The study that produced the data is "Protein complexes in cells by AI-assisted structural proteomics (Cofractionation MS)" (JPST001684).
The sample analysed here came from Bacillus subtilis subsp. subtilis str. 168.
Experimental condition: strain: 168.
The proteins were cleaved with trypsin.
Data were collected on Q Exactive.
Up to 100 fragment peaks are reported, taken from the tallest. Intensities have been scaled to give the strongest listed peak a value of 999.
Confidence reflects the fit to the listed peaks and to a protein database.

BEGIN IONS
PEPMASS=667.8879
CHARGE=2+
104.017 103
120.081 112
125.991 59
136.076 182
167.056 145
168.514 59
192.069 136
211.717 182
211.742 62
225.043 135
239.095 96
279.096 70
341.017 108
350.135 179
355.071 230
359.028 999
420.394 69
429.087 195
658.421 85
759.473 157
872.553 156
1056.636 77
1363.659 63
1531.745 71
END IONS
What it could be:
* YDAIITLGTVIR	strong
Modifications: none | Formula: C61H103N15O18 | Calculated monoisotopic mass: 1333.7606 Da | Mass error: +0.5 ppm | Intensity explained: 22%
Marked peaks: y6 (658.421); y7 (759.473); y8 (872.553); b2 (279.096); b3 (350.135); imm Y (136.076)